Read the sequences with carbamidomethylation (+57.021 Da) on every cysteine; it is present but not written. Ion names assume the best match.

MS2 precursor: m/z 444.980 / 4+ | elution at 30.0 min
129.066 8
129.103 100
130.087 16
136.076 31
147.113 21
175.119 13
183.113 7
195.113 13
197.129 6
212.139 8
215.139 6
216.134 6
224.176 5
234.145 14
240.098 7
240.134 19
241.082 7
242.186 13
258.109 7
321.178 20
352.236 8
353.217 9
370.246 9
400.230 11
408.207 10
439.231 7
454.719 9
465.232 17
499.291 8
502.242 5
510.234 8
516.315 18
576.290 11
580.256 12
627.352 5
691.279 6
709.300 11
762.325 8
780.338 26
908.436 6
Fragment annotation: y1 +K = 147.113, y2 +S = 234.145, y3 +S = 321.178, y4 +S = 408.207, y5 +G = 465.232, y6 +D = 580.256, y7 +E = 709.300, y8 +A = 780.338, y9 +K = 908.436, y9^2 = 454.719, b2 +KL = 242.186, b3 +Q = 370.246, b4 +E = 499.291, b5 +Q = 627.352, y1-H2O = 129.103, y1-NH3 = 130.087, y2-H2O = 216.134, y8-H2O = 762.325, y10-H2O^2 = 510.234, b2-H2O = 224.176, b3-H2O = 352.236, b3-NH3 = 353.217, internal QE-H2O = 240.098, internal QE = 258.109
Peptide call: KLQEQLEKAEDGSSSK - 99%
Modified residues: none
Explained intensity: 67%
Backbone bonds with an ion: 13 of 15
Protein match: Ribosome-binding protein 1 (RRBP1, Q9P2E9)
Organism: Homo sapiens
Neutral mass: 1775.891 Da

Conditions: In terms of species, the sample is from Homo sapiens. Sample conditions: material: colon mucosa biopsy (sigmoid); clinical group: ulcerative colitis (non-inflamed tissue); method: nanoLC C18, Q Exactive Plus, positive DDA, label-free. Proteins were subjected to digestion with trypsin. Note that fragmentation was by HCD.